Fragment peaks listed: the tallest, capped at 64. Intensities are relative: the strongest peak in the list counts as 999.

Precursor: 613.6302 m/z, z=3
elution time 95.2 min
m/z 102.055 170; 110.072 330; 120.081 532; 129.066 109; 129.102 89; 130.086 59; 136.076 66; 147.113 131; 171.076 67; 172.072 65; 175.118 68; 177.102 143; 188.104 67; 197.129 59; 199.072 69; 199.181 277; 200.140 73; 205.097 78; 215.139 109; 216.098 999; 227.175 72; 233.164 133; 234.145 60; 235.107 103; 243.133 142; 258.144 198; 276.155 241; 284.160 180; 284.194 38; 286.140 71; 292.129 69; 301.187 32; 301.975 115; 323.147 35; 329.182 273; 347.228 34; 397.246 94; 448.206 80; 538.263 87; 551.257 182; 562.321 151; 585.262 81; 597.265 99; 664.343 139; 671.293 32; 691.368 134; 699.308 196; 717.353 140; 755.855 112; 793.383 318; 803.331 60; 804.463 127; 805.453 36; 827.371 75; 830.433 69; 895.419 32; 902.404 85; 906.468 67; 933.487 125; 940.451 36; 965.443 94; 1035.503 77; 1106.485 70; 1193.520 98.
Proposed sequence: TNILGFSGFVW(+31.99)HGDEK
Probability correct: 0.90
Lower-ranked matches: n/a
Modified residues: dioxidation on W11
Molecular formula: C84H119N21O26
Calculated mass: 1837.8635 Da
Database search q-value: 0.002
Measured neutral mass: 1837.869 Da
Order not shown by the fragments: T1-N2, G5-F6, G8-F9, G13-D14
Matched peaks:
147.113,y1
276.155,y2
448.206,y4
585.262,y5
803.331,y6
902.404,y7
1106.485,y9
1193.520,y10
597.265,y10^2+
699.308,y12^2+
755.855,y13^2+
216.098,b2
329.182,b3
129.102,y1-18
130.086,y1-17
258.144,y2-18
199.072,b2-17
188.104,a2
301.187,a3
177.102,internal GF-28
199.181,internal IL-28
205.097,internal GF
227.175,internal IL
235.107,internal FS
284.194,internal ILG
292.129,internal GFS
102.055,immonium E
110.072,immonium H
120.081,immonium F

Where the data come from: The sample was prepared from Arabidopsis thaliana. Recorded for this sample: strain: Columbia-0; genotype: wild type. The protease used was trypsin. MS/MS on Q Exactive HF, fragmentation by HCD.